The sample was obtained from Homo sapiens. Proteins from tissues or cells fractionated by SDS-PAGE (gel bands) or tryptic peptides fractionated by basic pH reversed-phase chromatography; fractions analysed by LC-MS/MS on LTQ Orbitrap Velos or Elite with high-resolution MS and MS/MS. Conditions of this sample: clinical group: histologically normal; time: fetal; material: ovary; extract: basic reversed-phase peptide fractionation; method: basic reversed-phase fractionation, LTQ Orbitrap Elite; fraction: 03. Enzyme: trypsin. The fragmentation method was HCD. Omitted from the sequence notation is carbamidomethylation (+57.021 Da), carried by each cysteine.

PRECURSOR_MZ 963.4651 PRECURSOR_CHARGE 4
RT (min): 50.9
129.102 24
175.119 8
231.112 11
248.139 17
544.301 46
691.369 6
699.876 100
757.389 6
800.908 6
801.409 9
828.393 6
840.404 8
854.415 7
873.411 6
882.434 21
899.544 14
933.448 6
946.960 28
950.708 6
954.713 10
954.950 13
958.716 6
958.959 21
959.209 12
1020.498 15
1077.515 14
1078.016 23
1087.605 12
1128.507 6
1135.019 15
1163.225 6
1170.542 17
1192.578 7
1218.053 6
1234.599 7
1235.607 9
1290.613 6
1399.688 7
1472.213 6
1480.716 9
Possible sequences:
* QFSANDKVYTVEKADNFEYSDPVDGSISRNQGLR with an M+1 precursor [very likely]
Modified residues: none
Bonds covered: 14 of 33
Protein's organism: Homo sapiens
Precursor neutral mass: 3849.831 Da (M+1 peak)
Residues the ladder does not order: Q1-S3, A4-V8, Y9-E12, P22-D24, G25-L33
Matched peaks:
129.102 24 <unassigned>
175.119 8 <y1>
231.112 11 <unassigned>
248.139 17 <a2>
544.301 46 <y10²⁺>
691.369 6 <y13-NH3²⁺>
699.876 100 <y13²⁺>
757.389 6 <y14²⁺>
800.908 6 <y15²⁺>
801.409 9 <y15²⁺ iso1>
828.393 6 <unassigned>
840.404 8 <b15-NH3²⁺>
854.415 7 <unassigned>
873.411 6 <b8-NH3>
882.434 21 <y16²⁺>
899.544 14 <unassigned>
933.448 6 <unassigned>
946.960 28 <y17²⁺>
950.708 6 <unassigned>
954.713 10 <unassigned>
954.950 13 <unassigned>
958.716 6 <p-H2O⁴⁺>
958.959 21 <p-NH3⁴⁺>
959.209 12 <p-NH3⁴⁺ iso1>
1020.498 15 <y18²⁺>
1077.515 14 <y19²⁺>
1078.016 23 <y19²⁺ iso1>
1087.605 12 <y10>
1128.507 6 <unassigned>
1135.019 15 <y20²⁺>
1163.225 6 <y31³⁺>
1170.542 17 <y21²⁺>
1192.578 7 <unassigned>
1218.053 6 <b21-NH3²⁺>
1234.599 7 <y22²⁺>
1235.607 9 <b11-H2O>
1290.613 6 <y23-NH3²⁺>
1399.688 7 <unassigned>
1472.213 6 <y26-NH3²⁺>
1480.716 9 <y26²⁺>